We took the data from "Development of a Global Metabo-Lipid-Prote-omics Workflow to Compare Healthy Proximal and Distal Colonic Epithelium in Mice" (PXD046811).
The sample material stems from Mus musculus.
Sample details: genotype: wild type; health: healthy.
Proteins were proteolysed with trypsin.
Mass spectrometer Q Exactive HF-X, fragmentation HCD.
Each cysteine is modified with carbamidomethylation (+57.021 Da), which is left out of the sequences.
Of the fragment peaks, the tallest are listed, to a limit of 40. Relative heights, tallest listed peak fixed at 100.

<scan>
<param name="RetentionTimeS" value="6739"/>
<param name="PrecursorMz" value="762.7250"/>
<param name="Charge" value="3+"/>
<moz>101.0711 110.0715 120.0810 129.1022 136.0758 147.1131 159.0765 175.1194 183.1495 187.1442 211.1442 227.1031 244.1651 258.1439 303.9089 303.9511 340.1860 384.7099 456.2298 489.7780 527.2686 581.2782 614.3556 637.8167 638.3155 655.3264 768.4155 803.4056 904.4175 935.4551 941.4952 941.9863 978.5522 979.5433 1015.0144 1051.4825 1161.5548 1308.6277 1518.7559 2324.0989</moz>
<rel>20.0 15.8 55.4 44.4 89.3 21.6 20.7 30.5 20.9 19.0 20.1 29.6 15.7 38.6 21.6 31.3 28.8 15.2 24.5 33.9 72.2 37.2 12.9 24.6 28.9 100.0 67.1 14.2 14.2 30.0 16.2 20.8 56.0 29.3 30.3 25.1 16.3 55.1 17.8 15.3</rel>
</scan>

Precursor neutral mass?
A neutral mass of 2285.153 Da follows from (m/z − 1.00728) × 3.

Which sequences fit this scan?
TGVFYLFHDLDPLLQASGHR
Confidence: 0.99

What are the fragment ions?
y(1)	175.1194
y(4)	456.2298
y(5)	527.2686
y(6)	655.3264
y(7)	768.4155
y(7)^2	384.7099
y(9)	978.5522
y(9)^2	489.7780
y(14)^2	803.4056
y(16)^2	941.4952
y(17)^2	1015.0144
b(2)	159.0765
b(3)	258.1439
b(11)	1308.6277
b(13)	1518.7559
internal-PL-CO	183.1495
internal-PL	211.1442
imm(Q)	101.0711
imm(H)	110.0715
imm(F)	120.0810
imm(Y)	136.0758